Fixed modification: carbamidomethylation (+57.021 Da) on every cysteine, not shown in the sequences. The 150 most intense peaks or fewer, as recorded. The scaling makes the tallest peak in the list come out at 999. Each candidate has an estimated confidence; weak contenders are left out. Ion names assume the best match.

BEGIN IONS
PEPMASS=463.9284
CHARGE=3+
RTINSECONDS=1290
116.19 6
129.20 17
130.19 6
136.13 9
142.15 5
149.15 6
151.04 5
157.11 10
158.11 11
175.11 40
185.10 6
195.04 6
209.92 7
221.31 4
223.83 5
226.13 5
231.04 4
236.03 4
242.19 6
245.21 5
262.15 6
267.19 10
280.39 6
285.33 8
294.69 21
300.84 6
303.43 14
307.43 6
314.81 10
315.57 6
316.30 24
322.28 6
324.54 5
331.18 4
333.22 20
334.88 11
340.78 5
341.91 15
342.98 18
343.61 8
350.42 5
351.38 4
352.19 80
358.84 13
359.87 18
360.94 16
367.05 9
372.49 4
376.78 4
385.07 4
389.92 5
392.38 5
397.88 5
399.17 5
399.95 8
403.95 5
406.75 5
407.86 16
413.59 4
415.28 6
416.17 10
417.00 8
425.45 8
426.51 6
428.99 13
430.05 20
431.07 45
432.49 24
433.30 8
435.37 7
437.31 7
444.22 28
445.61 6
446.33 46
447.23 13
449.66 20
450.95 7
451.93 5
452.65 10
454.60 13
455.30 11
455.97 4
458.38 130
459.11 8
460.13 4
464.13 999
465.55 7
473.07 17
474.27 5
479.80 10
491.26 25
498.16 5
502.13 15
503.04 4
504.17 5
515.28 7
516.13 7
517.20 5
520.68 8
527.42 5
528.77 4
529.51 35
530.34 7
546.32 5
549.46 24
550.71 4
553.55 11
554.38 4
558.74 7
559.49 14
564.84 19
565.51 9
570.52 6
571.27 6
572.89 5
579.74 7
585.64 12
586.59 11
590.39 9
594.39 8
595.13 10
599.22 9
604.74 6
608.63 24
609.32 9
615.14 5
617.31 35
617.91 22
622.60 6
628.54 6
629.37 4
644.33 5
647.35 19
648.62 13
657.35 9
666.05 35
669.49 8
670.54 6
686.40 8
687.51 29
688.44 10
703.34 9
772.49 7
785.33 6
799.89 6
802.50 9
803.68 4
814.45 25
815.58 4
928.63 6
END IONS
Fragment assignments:
y1	175.11
y2	262.15
y3	333.22
y4	446.33
y5	559.49
y6	687.51
y7	802.50
y9++	553.55
y10++	617.31
b4++	294.69
b5	703.34
b5++	352.19
b7++	473.07
b8++	529.51
b9++	564.84
y1-NH3	158.11
a1	129.20
y4 isotope	447.23
y6 isotope	688.44
y7 isotope	803.68
Match: RQFRDQIIASR
How sure: confident
Could also be: nothing close
Formula: C59H100N22O17; Precursor error: -0.2 ppm; Matched intensity: 16%; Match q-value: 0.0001; Stretches of unproven order: F3-R4

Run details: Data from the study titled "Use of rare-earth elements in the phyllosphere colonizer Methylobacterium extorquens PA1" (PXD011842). Sample from Methylorubrum extorquens PA1. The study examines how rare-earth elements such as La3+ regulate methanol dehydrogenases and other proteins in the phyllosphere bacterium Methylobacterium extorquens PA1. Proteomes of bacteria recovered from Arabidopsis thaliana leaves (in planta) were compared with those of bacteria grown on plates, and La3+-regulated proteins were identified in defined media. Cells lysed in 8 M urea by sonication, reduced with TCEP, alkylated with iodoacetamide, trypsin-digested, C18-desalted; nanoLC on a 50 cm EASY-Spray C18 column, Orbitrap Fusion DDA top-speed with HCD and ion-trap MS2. Recorded for this sample: strain: PA1; material: bacterial cells; setting: in planta (Arabidopsis thaliana phyllosphere). Digestion was done with trypsin. Instrument: Orbitrap Fusion, HCD. MS2 resolution: low (0.5 m/z tolerance).